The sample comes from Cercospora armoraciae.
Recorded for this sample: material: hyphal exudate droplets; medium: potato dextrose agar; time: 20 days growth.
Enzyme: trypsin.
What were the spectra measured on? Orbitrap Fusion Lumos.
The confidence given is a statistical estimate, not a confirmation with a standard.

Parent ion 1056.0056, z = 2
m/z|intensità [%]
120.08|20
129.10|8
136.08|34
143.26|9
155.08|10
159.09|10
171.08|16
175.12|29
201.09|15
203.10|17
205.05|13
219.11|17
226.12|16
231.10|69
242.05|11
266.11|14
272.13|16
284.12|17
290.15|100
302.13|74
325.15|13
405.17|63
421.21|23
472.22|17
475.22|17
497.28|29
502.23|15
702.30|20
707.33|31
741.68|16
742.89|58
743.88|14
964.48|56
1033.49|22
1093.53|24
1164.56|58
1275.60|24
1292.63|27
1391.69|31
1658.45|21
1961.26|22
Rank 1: TEAFAAEVQAETRPGFSNVS
Posterior probability: 90%
Lower-ranked matches: none
Chemical formula: C91H139N25O33 | Calculated mass: 2109.9967 Da | Precursor mass error: -0.0 ppm | Matched intensity: 57% | Bond coverage: 8 of 19 | Measured neutral mass: 2109.997 Da | Specificity: one end was not made by the enzyme | Order not fixed by the main ion series: T1-E2, F4-E7, T12-R13, P14-S20
Peaks accounted for: int(AFA) 290.15, b(3) 302.13, b(2) 231.10, y(11) 1164.56, y(9) 964.48, y(13) 1391.69, y(7) 707.33, y(12) 1292.63, y(10) 1093.53, y(12)-NH3 1275.60, b(7)-H2O 702.30, imm(F) 120.08, b(3)-H2O 284.12, a(2) 203.10, int(AF) 219.11, int(AAE) 272.13, b(5)-H2O 502.23, int(EA) 201.09, int(PG) 155.08